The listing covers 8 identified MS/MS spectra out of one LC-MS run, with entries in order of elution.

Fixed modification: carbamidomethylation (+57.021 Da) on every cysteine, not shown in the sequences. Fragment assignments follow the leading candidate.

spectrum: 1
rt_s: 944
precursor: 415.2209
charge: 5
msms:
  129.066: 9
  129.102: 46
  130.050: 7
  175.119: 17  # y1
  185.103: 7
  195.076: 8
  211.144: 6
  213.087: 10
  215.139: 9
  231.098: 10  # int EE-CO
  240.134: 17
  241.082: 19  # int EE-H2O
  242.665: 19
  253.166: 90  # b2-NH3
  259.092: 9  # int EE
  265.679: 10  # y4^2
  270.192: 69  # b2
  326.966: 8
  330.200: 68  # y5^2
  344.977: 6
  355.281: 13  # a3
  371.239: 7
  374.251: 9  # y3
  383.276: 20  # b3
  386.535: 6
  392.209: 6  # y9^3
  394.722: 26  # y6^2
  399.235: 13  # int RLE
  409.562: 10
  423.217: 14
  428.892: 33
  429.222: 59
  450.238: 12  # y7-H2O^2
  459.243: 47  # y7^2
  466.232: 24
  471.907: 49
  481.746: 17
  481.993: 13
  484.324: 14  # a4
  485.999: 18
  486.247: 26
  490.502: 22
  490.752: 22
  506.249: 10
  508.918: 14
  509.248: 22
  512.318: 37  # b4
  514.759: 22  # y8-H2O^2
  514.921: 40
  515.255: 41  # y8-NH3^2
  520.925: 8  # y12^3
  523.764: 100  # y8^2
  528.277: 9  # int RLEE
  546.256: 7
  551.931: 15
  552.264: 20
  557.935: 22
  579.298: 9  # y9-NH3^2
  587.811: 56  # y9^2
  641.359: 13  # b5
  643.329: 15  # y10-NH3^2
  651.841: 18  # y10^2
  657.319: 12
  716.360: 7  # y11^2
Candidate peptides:
- LRLEEEQKEEEERKAR: secure

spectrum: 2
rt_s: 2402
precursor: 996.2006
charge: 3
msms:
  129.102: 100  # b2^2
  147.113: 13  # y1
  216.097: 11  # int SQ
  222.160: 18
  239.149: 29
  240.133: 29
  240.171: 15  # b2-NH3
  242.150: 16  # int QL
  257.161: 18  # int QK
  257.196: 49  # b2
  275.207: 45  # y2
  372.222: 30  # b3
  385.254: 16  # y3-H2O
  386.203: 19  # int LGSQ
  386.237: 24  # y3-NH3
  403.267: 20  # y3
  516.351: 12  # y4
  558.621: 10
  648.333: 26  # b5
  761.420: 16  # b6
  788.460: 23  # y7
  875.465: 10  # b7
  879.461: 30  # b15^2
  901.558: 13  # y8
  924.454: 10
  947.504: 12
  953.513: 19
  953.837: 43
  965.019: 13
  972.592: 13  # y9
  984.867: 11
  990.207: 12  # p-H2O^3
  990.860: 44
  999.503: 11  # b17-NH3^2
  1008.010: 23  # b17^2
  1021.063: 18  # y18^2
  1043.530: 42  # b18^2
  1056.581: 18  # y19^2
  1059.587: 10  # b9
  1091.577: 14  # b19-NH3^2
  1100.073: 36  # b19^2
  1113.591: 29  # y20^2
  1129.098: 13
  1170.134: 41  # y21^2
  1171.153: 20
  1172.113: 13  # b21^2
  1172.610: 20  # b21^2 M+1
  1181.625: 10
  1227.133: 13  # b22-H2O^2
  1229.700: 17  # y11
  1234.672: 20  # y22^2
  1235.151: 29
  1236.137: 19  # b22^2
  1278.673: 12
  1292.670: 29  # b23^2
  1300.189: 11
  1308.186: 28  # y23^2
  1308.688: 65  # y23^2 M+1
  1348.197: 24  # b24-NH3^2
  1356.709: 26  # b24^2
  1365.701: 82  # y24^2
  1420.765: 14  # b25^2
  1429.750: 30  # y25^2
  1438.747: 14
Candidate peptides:
- KKDFELNALNARIEDEQALGSQLQKK: secure

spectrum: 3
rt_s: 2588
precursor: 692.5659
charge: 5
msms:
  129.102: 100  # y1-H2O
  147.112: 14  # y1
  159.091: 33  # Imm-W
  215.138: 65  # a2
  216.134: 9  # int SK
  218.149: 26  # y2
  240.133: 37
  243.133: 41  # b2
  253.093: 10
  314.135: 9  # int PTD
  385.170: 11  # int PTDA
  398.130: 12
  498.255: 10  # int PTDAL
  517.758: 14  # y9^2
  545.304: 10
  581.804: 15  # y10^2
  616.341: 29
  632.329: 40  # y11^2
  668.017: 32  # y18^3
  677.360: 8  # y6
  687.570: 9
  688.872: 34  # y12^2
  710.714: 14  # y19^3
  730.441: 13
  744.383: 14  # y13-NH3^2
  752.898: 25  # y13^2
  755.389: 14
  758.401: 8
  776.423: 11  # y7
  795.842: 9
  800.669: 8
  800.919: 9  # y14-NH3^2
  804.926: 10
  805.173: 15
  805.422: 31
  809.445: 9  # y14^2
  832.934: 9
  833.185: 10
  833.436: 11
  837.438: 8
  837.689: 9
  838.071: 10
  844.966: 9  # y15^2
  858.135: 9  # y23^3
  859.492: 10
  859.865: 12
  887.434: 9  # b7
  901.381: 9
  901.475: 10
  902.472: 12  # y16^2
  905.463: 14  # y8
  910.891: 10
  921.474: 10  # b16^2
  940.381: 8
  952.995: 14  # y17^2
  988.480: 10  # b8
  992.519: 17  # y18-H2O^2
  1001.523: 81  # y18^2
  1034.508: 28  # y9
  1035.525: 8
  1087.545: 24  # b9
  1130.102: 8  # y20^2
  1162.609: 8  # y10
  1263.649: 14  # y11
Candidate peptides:
- IEWSKNETVIEKPTDALQITKEEVSRSEAK: secure

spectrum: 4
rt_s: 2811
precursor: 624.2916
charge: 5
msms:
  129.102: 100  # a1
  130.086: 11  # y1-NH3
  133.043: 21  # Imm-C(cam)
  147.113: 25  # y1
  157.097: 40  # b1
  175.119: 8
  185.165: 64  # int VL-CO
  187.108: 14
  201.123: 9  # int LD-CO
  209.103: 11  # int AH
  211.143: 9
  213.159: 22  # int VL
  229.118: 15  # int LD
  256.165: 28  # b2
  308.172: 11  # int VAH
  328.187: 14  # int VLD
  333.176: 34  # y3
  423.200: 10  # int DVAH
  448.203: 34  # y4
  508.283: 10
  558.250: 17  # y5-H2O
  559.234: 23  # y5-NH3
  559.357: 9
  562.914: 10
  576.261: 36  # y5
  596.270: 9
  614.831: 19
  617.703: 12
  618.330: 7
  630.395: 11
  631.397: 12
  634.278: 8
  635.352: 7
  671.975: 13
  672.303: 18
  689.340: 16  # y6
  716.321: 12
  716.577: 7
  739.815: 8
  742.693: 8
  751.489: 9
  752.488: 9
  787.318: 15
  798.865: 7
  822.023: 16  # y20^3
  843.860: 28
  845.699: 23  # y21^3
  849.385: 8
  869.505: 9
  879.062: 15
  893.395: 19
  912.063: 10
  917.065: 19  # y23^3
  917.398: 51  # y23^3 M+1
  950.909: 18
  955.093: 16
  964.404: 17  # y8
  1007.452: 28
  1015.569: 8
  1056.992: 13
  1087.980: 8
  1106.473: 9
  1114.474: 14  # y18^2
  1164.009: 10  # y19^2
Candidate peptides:
- [+43.0058]-LVLDVAHVHEHCCRGDVLDCLQDGEK: secure

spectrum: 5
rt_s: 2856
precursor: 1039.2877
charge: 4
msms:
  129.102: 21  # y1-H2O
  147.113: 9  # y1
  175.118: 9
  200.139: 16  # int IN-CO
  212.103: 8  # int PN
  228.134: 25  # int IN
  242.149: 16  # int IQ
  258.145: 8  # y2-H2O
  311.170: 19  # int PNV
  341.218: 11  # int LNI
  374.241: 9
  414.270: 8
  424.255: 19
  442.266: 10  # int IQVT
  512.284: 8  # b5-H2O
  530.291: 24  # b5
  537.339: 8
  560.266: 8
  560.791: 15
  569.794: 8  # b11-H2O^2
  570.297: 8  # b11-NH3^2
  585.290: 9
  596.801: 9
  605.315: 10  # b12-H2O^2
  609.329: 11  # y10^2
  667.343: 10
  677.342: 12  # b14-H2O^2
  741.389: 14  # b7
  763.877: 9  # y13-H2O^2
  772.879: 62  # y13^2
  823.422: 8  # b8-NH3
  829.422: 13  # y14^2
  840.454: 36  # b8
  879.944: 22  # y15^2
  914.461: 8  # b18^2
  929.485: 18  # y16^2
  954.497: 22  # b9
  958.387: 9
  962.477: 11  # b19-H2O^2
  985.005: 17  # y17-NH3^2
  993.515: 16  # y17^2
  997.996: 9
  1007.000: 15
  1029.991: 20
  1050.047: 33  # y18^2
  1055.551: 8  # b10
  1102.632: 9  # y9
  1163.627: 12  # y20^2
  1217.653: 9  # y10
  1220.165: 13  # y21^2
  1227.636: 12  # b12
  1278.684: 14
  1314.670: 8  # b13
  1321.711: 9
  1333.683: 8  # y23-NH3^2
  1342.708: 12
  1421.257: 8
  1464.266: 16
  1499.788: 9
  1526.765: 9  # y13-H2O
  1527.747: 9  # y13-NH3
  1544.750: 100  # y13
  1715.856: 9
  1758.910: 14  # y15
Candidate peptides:
- KINSSPNVNTTASGVEDLNIIQVTIPDDDNERLSKVEK isolated at M+1: probable

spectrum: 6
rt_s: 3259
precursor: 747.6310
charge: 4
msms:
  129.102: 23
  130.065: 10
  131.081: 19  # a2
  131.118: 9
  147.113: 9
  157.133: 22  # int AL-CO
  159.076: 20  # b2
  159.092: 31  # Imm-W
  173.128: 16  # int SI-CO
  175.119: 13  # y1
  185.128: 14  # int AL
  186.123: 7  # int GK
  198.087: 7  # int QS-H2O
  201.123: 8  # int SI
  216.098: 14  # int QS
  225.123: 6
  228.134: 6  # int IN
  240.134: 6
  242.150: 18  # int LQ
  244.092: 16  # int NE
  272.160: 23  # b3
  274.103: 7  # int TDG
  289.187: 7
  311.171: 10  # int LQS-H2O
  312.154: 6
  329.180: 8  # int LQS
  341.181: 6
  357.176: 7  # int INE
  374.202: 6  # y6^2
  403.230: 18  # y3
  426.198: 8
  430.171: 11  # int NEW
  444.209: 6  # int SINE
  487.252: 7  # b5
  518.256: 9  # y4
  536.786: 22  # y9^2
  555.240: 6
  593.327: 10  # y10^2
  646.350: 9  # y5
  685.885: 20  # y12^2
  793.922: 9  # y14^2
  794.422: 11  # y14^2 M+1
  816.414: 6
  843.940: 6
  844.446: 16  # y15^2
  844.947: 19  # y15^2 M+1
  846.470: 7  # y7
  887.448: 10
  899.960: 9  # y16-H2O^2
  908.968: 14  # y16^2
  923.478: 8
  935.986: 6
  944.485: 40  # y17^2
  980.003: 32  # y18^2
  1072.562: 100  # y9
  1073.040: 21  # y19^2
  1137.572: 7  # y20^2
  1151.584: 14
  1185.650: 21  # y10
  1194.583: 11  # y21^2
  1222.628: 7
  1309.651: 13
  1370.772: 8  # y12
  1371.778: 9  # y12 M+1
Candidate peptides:
- SALQSINEWAAQ[+0.9840]TTDGKLPEVTKDVER: secure

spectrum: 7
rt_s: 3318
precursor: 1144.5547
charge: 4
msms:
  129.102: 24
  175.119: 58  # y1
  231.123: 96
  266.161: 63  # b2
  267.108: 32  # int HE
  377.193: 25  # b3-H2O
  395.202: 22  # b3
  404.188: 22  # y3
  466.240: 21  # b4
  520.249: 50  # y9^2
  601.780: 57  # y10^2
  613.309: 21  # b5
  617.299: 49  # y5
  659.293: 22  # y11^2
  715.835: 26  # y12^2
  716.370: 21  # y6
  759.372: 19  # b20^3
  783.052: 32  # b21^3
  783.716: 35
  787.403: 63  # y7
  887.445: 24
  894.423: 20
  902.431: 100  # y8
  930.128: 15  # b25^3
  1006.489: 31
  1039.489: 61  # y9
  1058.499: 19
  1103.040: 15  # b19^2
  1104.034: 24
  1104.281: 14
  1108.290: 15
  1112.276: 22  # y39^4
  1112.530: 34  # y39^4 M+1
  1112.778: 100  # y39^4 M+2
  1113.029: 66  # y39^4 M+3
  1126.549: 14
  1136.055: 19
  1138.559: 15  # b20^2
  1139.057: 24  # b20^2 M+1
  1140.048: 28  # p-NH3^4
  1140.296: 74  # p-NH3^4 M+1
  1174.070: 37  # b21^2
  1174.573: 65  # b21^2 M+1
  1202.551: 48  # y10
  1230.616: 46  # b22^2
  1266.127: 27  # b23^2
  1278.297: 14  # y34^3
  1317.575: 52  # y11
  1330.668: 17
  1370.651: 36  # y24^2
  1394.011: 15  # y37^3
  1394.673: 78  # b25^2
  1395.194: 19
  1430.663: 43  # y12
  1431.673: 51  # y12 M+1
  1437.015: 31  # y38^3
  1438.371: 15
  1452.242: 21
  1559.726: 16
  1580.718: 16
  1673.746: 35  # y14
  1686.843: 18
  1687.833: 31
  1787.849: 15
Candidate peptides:
- KHEAFESDLAAHQDRVEQIAAIAQELNELDYHDAVNVNDR isolated at M+1: probable

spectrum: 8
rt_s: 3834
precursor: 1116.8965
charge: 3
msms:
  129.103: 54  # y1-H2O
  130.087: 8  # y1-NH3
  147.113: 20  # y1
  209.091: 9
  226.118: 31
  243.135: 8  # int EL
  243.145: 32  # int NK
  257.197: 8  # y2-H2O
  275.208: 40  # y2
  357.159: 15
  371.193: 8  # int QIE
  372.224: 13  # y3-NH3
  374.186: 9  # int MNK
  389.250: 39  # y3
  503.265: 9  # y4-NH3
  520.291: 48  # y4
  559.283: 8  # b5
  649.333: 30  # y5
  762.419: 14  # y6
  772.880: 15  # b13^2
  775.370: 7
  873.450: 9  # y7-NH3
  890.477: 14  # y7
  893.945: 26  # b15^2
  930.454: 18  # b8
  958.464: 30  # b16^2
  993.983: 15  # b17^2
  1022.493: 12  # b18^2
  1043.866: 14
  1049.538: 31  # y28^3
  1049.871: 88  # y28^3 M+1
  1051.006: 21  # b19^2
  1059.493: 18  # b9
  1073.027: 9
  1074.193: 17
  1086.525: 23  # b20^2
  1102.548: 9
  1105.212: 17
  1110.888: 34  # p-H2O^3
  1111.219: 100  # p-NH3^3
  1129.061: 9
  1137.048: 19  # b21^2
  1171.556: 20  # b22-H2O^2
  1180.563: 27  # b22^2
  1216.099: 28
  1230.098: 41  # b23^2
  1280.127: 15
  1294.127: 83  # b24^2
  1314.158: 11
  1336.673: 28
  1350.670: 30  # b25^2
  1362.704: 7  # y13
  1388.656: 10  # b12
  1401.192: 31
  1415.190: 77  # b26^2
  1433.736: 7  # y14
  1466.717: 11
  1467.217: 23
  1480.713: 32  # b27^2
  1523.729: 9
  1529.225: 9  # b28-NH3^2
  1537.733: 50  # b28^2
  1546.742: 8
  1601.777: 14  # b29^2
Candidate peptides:
- SDLSRELEEISERLEEAGGATSVQIEMNKK: secure

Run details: The sample was taken from Homo sapiens. Conditions of this sample: clinical group: histologically normal; time: fetal; material: heart; extract: basic reversed-phase peptide fractionation; method: basic reversed-phase fractionation, LTQ Orbitrap Elite; fraction: 02. enzyme=trypsin. Ions fragmented via HCD.